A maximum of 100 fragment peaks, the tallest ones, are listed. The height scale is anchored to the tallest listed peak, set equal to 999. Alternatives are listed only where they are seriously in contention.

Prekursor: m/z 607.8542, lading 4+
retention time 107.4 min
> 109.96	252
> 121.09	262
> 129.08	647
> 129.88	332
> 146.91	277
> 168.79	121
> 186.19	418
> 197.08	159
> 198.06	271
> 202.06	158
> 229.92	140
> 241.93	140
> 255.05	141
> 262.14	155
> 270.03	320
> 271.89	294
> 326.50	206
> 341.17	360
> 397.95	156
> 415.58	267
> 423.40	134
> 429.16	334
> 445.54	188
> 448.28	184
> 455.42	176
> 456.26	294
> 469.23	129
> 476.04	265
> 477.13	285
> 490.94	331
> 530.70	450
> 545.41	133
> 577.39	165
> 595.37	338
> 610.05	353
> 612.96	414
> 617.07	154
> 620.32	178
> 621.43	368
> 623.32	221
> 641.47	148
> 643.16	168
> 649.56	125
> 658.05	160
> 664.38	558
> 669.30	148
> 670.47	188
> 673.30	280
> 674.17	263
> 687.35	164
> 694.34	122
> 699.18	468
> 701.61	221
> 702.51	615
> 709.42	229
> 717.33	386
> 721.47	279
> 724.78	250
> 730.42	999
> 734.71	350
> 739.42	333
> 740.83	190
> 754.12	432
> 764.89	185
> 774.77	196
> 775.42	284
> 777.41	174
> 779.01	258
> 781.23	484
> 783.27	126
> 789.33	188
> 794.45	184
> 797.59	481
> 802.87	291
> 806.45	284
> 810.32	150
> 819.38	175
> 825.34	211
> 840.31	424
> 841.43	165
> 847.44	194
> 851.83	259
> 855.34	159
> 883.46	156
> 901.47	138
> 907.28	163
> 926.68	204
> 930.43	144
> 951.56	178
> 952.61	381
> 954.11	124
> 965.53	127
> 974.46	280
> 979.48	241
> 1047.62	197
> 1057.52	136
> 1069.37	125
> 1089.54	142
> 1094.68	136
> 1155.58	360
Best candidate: VRLLLGSTALWLSQLGSGTVAASK [0.75] or KLPSVEGLHAIVVSDRDGVPVIK [0.10]
More than one sequence is compatible with the scan.
Peak annotations (first sequence): 129.08 y1-H2O or b2(2+); 146.91 y1; 341.17 a3; 456.26 b9(2+); 577.39 b5-H2O; 595.37 b5; 610.05 y13(2+); 721.47 b7-H2O; 739.42 b7; 777.41 y9; 840.31 b8; 841.43 b8+i

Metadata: Sample source (organism): Homo sapiens. Protease used: trypsin. Data were collected with HCD fragmentation on Orbitrap Eclipse. Fragment masses are of low resolution, good to about 0.5 m/z.